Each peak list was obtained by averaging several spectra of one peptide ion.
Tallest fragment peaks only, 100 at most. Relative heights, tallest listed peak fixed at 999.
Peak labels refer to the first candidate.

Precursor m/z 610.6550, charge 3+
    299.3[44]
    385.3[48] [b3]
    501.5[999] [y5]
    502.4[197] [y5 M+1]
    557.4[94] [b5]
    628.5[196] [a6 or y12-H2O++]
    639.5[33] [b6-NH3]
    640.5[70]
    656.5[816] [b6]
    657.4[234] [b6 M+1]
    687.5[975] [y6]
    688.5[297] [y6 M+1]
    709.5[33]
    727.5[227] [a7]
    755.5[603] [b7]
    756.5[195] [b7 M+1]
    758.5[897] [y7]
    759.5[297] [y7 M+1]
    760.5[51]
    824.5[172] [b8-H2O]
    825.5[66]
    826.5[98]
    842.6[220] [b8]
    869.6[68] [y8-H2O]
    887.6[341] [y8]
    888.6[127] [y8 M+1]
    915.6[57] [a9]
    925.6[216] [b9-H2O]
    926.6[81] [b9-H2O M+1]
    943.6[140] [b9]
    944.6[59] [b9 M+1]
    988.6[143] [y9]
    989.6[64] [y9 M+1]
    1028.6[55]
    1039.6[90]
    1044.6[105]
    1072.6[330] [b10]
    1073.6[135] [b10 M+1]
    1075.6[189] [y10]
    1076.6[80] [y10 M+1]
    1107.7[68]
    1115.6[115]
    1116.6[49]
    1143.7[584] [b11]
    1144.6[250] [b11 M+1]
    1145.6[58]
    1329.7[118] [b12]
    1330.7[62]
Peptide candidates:
1. DLRDGVVSTEAWLGGVR (prob. 99%)
Order not fixed by the main ion series: D1-R3, D4-G5, L13-R17

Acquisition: Sample species: Zea mays. Peptide fragmentation: HCD. MS2 resolution: low (0.5 m/z tolerance).